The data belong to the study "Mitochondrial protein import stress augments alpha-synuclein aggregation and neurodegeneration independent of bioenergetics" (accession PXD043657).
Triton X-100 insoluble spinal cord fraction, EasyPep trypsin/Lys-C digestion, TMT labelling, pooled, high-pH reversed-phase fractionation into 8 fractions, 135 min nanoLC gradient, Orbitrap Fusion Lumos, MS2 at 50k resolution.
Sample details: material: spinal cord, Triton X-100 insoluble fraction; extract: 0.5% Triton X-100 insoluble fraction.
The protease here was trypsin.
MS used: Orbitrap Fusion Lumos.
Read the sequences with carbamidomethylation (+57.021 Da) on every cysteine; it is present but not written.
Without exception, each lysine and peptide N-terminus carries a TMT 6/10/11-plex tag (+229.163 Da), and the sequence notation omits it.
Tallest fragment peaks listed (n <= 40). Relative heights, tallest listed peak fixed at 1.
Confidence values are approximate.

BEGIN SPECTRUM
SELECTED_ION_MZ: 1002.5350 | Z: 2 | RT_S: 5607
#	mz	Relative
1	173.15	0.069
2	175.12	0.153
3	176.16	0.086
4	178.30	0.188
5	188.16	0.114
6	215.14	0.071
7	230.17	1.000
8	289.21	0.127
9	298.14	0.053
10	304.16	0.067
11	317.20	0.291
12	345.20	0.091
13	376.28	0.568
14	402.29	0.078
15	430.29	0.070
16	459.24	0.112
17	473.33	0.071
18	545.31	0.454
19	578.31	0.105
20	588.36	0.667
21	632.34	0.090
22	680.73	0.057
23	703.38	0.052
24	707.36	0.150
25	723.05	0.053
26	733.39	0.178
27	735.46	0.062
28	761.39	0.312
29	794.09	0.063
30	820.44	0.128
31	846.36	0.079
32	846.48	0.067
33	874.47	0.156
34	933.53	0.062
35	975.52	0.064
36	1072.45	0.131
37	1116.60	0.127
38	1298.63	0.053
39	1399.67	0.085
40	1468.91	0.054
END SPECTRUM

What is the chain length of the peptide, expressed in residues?
Peptide length = 14 residues.

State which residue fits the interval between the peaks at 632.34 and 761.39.
The spacing comes out at 129.05. That corresponds to glutamate (E), residue mass 129.04.

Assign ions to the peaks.
- 230.17: tag ion
- 289.21: a1
- 317.20: b1
- 376.28: y1
- 402.29: a2
- 430.29: b2
- 545.31: b3
- 588.36: y3
- 632.34: b4
- 703.38: y4
- 733.39: a5
- 761.39: b5
- 846.48: a6
- 874.47: b6
- 1116.60: b8

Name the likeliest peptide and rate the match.
SLDSELEIANDPDK
ID confidence: confident

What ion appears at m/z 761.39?
The identity of the m/z 761.39 peak is b5: the first 5 residues (SLDSE), charge 1+.

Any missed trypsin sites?
No missed sites.

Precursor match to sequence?
theoretical_mz=1002.5305; error=+4.5 ppm.

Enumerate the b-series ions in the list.
b1, b2, b3, b4, b5, b6 and b8.